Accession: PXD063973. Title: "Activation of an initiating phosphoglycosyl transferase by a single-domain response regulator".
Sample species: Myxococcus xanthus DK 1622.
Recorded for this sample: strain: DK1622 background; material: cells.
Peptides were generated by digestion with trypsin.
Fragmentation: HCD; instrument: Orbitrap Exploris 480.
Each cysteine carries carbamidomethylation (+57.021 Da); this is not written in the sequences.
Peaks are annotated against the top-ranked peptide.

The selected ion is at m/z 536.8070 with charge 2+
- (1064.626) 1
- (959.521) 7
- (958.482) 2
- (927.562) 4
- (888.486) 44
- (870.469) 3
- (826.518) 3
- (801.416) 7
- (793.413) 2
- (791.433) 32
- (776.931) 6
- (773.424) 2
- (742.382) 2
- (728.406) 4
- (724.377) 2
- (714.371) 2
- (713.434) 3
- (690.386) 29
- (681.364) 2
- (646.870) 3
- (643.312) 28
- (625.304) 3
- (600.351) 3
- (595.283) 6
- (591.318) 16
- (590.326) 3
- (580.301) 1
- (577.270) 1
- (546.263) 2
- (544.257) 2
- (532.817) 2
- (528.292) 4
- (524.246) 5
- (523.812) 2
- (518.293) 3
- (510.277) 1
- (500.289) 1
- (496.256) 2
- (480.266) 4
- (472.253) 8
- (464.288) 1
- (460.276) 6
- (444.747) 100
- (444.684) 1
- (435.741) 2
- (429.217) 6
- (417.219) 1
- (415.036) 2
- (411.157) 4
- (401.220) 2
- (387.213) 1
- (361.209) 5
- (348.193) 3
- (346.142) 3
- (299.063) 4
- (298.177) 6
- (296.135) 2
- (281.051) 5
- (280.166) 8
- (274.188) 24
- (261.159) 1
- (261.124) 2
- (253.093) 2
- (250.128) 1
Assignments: 361.209 is y3, 460.276 is y4, 591.318 is y5, 690.386 is y6, 791.433 is y7, 888.486 is y8, 444.747 is y8^2, 959.521 is y9, 480.266 is y9^2, 773.424 is y7-18, 387.213 is y7-18^2, 870.469 is y8-18, 435.741 is y8-18^2, 464.288 is b5-18, 528.292 is prec-17^2, 280.166 is internal-PTV-18, 298.177 is internal-PTV, 346.142 is internal-MVD, 429.217 is internal-PTVM, 643.312 is internal-PTVMVD
Leading candidate: IAPTVMVDVK (99%)
Theoretical neutral mass: 1071.5998 Da
Mass error: -0.3 ppm
Intensity explained: 69%
Cleavages seen: 7 of 9
From protein: LarA-like N-terminal domain-containing protein (MXAN_1529, Q1DC42)
Location: 527-536
Taxon: Myxococcus xanthus
Order not fixed by the main ion series: D8-K10
Apparently also in the isolation window: SHADLAPYIDHTLLKPEAR [z=4] - 296.135 is b3, 472.253 is y4, 524.246 is b5, 595.283 is b6, 600.351 is y5, 713.434 is y6, 826.518 is y7, 927.562 is y8, 1064.626 is y9